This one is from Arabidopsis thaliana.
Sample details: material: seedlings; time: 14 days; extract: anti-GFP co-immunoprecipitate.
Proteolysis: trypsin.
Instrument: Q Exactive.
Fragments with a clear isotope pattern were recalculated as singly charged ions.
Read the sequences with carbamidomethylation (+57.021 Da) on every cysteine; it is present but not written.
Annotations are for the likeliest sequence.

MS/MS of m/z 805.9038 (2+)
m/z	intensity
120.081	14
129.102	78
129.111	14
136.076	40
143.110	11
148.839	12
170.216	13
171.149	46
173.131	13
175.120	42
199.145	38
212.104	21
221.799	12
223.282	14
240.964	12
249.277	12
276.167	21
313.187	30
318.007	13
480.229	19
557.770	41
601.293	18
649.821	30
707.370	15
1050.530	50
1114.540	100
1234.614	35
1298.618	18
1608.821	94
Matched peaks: 175.120 (y(1)), 707.370 (y(6)), 1114.540 (y(9)), 557.770 (y(9)^2), 601.293 (y(10)^2), 1298.618 (y(11)), 649.821 (y(11)^2), 199.145 (b(2)), 313.187 (b(3)), 171.149 (a(2)), 212.104 (NP internal), 136.076 (imm Y)
Candidate sequences:
1. VVNPSPYM[+15.9949]GYLQAR 90%
Chemical formula: C72H111N19O21S | Neutral mass: 1609.793 Da